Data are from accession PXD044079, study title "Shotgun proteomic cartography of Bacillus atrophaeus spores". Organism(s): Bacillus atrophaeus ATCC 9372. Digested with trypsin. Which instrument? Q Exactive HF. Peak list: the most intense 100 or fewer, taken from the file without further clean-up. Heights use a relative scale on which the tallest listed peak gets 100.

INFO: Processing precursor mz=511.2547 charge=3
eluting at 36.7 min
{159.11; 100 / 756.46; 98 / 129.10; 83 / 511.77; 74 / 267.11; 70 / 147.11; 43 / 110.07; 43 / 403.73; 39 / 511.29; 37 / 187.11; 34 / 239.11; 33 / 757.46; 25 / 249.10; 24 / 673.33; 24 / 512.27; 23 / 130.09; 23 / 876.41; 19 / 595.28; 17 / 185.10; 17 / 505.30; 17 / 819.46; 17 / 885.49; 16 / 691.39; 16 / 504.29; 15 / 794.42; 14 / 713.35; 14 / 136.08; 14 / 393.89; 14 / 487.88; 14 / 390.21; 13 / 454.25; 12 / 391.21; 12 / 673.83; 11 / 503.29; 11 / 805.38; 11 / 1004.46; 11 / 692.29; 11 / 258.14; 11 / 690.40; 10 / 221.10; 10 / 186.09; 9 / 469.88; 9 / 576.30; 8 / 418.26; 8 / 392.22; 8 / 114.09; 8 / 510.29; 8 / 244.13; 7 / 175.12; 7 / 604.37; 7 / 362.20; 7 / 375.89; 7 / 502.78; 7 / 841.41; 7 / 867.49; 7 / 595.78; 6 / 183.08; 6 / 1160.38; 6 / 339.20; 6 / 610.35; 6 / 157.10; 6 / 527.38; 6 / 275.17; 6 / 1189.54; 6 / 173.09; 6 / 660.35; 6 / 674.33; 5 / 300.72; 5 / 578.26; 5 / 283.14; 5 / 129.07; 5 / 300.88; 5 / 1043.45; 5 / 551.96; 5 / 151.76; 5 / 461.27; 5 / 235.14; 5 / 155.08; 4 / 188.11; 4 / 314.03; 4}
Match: SVGVGQYQHDVSQK (99%)
Formula: C65H102N20O23 | Precursor error: -0.3 ppm | Cleavages seen: 11 of 13 | Protein: RNA helicase (BATR1942_21115, A0ABM5M4F1) | Position in protein: 459-472 | Precursor neutral mass: 1530.742 Da | Order not shown by the fragments: S1-V2, G5-Q6
Matched peaks: imm H (110.07), y1-H2O (129.10), y1-NH3 (130.09), imm Y (136.08), y1 (147.11), a2 (159.11), y3-NH3²⁺ (173.09), b2 (187.11), b2+i (188.11), b3 (244.13), y2-NH3 (258.14), y2 (275.17), y3 (362.20), y4 (461.27), y5 (576.30), y10²⁺ (595.28), y10²⁺+i (595.78), y12²⁺ (673.33), y12²⁺+i (673.83), y12²⁺+2i (674.33), y6 (713.35), y7 (841.41), y8 (1004.46), y10 (1189.54)